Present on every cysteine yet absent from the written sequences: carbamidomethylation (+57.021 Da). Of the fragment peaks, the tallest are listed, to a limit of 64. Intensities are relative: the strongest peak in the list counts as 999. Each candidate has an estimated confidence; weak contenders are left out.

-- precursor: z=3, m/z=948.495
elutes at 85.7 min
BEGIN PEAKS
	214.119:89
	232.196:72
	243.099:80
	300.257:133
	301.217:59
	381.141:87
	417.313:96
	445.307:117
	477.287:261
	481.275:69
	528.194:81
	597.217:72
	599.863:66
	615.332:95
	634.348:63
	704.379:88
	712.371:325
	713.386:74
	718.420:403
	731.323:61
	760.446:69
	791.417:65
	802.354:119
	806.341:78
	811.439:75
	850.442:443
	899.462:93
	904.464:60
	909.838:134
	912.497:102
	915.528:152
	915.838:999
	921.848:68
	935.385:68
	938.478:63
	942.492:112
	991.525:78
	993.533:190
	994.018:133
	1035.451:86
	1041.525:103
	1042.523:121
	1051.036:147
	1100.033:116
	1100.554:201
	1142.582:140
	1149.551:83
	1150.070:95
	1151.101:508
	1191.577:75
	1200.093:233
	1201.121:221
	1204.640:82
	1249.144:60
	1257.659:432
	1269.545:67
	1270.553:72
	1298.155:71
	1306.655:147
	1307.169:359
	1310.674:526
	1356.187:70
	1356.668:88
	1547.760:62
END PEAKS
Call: K(+4)VNVTVDYIR(+6)PAS(ph)PATETVPAFSER(+6)
Confidence: almost certain
Elemental formula: C110[13C]12H192[2H]4N33O42P | Backbone bonds with an ion: 13 of 24 | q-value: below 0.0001 | Protein match: Staphylococcal nuclease domain-containing protein 1 (SND1, Q7KZF4) | Position in protein: 414-438 | Taxon: Homo sapiens
Peaks accounted for: [(712.37, "y6+"), (811.44, "y7+ +V"), (912.50, "y8+ +T"), (1041.53, "y9+ +E"), (1142.58, "y10+ +T"), (1310.67, "y12+ +PA"), (1042.52, "y18++"), (1100.03, "y19++ +D"), (1149.55, "y20++ +V"), (1200.09, "y21++ +T"), (1306.66, "y23++ +NV"), (1356.19, "y24++ +V"), (232.20, "b2+ +K(+4)V"), (445.31, "b4+ +NV"), (760.45, "b7+ +TVD"), (599.86, "b10++ +YIR(+6)"), (1547.76, "y15-H3PO4+"), (993.53, "y18-H3PO4++"), (1051.04, "y19-H3PO4++"), (1100.55, "y20-H3PO4++"), (1151.10, "y21-H3PO4++"), (1191.58, "y21-NH3++"), (1257.66, "y23-H3PO4++"), (1298.16, "y23-NH3++"), (1307.17, "y24-H3PO4++"), (718.42, "b13-H3PO4++"), (417.31, "a4+"), (915.84, "precursor-H3PO4+++"), (942.49, "precursor-H2O+++"), (214.12, "int(VN)")]

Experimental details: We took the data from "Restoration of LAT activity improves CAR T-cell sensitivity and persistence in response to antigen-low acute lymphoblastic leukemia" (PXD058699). The sample was obtained from Homo sapiens. Conditions of this sample: strain: Jurkat (CD22BBz CAR clone) co-incubated with NALM6; material: cells; time: 15 min co-incubation; extract: phosphopeptides (TiO2 and Fe-NTA enrichment); fraction: high pH fraction 5. The digesting enzyme was trypsin. MS2 spectra: HCD, acquired on Q Exactive HF-X.